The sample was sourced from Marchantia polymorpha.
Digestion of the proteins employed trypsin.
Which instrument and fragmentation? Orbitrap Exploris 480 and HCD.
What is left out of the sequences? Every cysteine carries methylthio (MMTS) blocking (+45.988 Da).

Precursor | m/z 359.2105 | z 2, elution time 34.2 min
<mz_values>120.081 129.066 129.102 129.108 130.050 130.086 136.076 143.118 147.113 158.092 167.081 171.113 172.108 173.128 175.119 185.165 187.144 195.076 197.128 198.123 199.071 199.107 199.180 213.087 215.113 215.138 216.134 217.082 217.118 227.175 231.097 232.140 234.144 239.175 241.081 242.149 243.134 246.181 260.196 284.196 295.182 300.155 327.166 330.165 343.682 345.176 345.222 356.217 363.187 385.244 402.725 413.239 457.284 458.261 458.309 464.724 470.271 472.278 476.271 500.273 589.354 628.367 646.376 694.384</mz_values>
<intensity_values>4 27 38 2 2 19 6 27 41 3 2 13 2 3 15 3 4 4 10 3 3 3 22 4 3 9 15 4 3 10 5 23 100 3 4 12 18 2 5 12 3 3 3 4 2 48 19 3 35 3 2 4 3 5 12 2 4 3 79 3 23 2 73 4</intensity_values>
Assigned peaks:
b2: 129.066
y1-18: 129.102
y1-17: 130.086
internal-GL-28: 143.118
y1: 147.113
internal-GL: 171.113
internal-ES-18: 199.071
internal-LL-28: 199.180
internal-LE-28: 215.138
y2-18: 216.134
internal-ES: 217.082
y2-17: 217.118
internal-LL: 227.175
y2: 234.144
b3: 242.149
internal-LE: 243.134
internal-GLL: 284.196
y5^2: 295.182
internal-LES: 330.165
y3-18: 345.176
internal-LLE: 356.217
y3: 363.187
internal-GLLE: 413.239
y4-18: 458.261
y4: 476.271
y5: 589.354
y6-18: 628.367
y6: 646.376
Suggested sequence: AGLLESK 0.99
Chemical formula: C31H56N8O11
Monoisotopic mass: 716.4069 Da
Error: -0.6 ppm
Intensity explained: 78%
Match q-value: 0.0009
Taxon: Marchantia polymorpha
Order not shown by the fragments: none